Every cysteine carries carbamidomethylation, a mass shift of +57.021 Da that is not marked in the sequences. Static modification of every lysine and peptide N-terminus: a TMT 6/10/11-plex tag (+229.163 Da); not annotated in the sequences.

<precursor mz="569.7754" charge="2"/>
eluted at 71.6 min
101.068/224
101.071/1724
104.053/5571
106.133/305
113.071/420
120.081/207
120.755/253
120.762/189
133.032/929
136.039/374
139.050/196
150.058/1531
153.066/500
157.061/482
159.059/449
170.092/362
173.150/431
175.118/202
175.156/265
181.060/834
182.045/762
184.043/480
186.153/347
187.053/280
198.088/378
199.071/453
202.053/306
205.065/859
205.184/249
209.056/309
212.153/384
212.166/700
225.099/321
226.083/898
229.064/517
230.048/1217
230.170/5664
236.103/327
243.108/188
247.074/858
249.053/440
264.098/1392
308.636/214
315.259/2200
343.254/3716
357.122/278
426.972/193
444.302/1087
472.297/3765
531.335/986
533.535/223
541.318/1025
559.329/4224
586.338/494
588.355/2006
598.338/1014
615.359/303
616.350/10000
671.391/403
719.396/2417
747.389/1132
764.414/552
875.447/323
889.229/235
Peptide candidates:
1. LESGMQNM [near certain]
Elemental formula: C43[13C]4H80N11[15N]O16S2
Theoretical neutral mass: 1137.5361 Da
Precursor error: +0.1 ppm
Share of listed intensity explained: 73%
Bonds covered: 7 of 7
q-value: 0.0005
From protein: Keratin, type II cytoskeletal 8 (KRT8, P05787)
Protein positions: 402-409
Protein's organism: Homo sapiens
Specificity: one end was not made by the enzyme
Ions assigned: {"imm Q": 101.071, "imm M": 104.053, "y1": 150.058, "intact tag": 230.170, "internal QN": 243.108, "y2-17": 247.074, "y2": 264.098, "a1": 315.259, "b1": 343.254, "a2": 444.302, "b2": 472.297, "a3": 531.335, "b3-18": 541.318, "b3": 559.329, "a4": 588.355, "b4-18": 598.338, "b4": 616.350, "a5": 719.396, "b5": 747.389, "b6": 875.447}

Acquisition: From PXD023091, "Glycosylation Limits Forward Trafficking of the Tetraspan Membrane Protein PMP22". Sample organism: Homo sapiens. The sample: strain: HEK293; material: cell lysate; treatment: anti-myc co-immunoprecipitation (PMP22 bait); extract: anti-myc immunoprecipitate; method: TMT 6-plex, MudPIT LC-MS/MS. The protease here was trypsin. Fragmentation: HCD.